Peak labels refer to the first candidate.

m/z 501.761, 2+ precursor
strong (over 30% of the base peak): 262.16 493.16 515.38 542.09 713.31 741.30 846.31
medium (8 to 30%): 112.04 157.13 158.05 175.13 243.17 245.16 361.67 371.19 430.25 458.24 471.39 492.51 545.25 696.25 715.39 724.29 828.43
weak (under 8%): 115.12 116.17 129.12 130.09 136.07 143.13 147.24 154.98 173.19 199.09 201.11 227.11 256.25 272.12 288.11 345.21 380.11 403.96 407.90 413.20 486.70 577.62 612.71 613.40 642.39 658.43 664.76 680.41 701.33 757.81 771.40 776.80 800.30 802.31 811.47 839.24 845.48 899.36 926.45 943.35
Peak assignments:
a1	129.12
y1-H2O	157.13
y1-NH3	158.05
y1	175.13
y2	262.16
b2	288.11
b3	345.21
b7^2	371.19
a4	430.25
b4	458.24
p-H2O^2	493.16
b5	515.38
y5	545.25
y6	658.43
y7	715.39
b7-NH3	724.29
b7	741.30
b8-NH3	811.47
b8	828.43
y8	846.31
First choice: RMGLGPESR, probability 99%
Chemical formula: C40H71N15O13S
Theoretical neutral mass: 1001.5076 Da
Bonds covered: 7 of 8
Measured neutral mass: 1001.507 Da
Order not fixed by the main ion series: P6-E7

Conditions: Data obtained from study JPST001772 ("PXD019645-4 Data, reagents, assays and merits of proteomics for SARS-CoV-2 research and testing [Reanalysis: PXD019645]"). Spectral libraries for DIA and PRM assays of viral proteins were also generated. Protein digestion was performed with trypsin. Analysis was carried out on Orbitrap Fusion Lumos. The fragment scans are low resolution (about ±0.5 m/z).